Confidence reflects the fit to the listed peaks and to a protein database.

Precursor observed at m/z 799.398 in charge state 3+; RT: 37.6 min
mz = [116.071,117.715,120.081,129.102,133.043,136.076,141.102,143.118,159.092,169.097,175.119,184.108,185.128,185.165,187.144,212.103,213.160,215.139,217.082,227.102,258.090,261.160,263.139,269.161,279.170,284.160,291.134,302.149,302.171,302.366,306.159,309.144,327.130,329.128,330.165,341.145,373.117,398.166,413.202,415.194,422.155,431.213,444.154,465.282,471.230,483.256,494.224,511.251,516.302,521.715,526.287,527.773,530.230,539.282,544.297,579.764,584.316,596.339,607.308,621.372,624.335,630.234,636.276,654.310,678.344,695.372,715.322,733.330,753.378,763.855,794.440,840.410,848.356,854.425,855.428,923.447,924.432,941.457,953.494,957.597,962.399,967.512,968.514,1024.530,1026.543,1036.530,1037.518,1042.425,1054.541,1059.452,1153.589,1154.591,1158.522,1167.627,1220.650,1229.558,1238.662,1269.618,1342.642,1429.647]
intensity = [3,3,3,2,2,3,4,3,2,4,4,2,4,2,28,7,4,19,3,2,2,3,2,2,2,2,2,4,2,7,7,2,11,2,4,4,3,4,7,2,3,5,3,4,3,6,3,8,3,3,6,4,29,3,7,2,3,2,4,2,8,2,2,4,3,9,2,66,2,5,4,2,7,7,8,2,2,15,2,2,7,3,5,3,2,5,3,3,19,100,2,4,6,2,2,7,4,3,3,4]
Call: TLSELPENGIIAVPNDPSNEMR
Assignment confidence: tentative
Close rivals: TLSELPENGLIAVPNDPSNEMR (tentative)
The I/L forms fit the peaks equally well.
Peak assignments, taking the likeliest candidate:
m/z 175.119: y1
m/z 184.108: internal PN-CO
m/z 185.128: internal IA
m/z 187.144: a2
m/z 212.103: internal PN
m/z 215.139: b2
m/z 217.082: internal SE
m/z 227.102: internal PE
m/z 284.160: b3-H2O
m/z 302.171: b3
m/z 306.159: y2
m/z 327.130: internal PND
m/z 330.165: internal LSE
m/z 341.145: internal PEN
m/z 398.166: internal PENG
m/z 413.202: b4-H2O
m/z 431.213: b4
m/z 511.251: internal PENGI
m/z 516.302: a5
m/z 521.715: y9-NH3++
m/z 526.287: b5-H2O
m/z 530.230: y9++
m/z 544.297: b5
m/z 579.764: y10++
m/z 624.335: internal PENGII
m/z 636.276: y5
m/z 715.322: y6-H2O
m/z 733.330: y6
m/z 848.356: y7
m/z 923.447: b9-H2O
m/z 924.432: b9-NH3
m/z 941.457: b9
m/z 962.399: y8
m/z 1026.543: a10
m/z 1036.530: b10-H2O
m/z 1037.518: b10-NH3
m/z 1042.425: y9-NH3
m/z 1054.541: b10
m/z 1059.452: y9
m/z 1158.522: y10
m/z 1167.627: b11
m/z 1220.650: b12-H2O
m/z 1229.558: y11
m/z 1238.662: b12
m/z 1342.642: y12
Further peaks fit a co-eluting peptide: APC(cam)DWITVDTGSFK, charge 2, m/z 798.87; its peaks: b2 169.097, b3 329.128, b4 444.154, y5 539.282, b5 630.234, y6 654.310, y7 753.378, y8 854.425, y9 967.512, y10 1153.589

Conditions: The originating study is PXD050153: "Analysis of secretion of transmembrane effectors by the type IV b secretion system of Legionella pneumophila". Species of origin: Legionella pneumophila. Digestion enzyme: trypsin. Fragmentation by HCD; spectra measured on Q Exactive.